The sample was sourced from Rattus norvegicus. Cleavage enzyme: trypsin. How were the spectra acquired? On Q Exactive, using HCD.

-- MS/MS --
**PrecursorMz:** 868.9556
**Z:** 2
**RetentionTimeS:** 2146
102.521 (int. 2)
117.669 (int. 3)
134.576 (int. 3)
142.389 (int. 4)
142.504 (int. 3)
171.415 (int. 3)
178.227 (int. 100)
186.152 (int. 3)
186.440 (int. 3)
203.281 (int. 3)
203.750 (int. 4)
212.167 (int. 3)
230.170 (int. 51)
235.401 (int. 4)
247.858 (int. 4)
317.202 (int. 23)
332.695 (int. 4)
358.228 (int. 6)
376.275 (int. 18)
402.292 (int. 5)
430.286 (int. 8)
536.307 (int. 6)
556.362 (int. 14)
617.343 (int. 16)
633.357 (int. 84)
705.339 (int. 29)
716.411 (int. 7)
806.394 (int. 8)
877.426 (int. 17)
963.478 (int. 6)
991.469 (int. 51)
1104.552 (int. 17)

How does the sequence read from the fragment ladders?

The uncharged mass of the precursor at m/z 868.9556 (2+) is 1735.897 Da.

y ladder, read from the C-terminal end, beginning with water plus a proton (19.018):
y1 376.275: +357.257 = K(+229.16)
y2 536.307: +160.032 = C(+57.02)
y3 633.357: +97.050 = P
Last y ion to whole peptide (MH+): 1103.55 = a gap, not read here

The b series is read from the N-terminus and starts from a proton (1.007):
b1 317.202: +316.195 = S with the terminal +229.16
b2 430.286: +113.084 = L/I
b4 705.339: +275.053 = possibly C(+57.02) + D
b5 806.394: +101.055 = T
b6 877.426: +71.032 = A
b7 991.469: +114.043 = N
b8 1104.552: +113.083 = L/I
Delta (MH+ - H2O - last b): 614.34 = a gap, not read here

Together the steps give [TMT6plex]-SL[275.053]TANLPC[Carbamidomethyl]K[TMT6plex], with each open stretch written as its mass. Any L could be I.

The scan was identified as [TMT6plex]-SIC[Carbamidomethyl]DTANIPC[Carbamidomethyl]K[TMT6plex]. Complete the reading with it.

- C[Carbamidomethyl]D: calculated 275.058, observed 275.053
The peptide's calculated mass is 1735.900 Da.

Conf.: confident, 99%
Peak identities:
mz,ion
230.170,whole tag
317.202,b1
376.275,y1
402.292,a2
430.286,b2
536.307,y2
633.357,y3
705.339,b4
806.394,b5
877.426,b6
963.478,a7
991.469,b7
1104.552,b8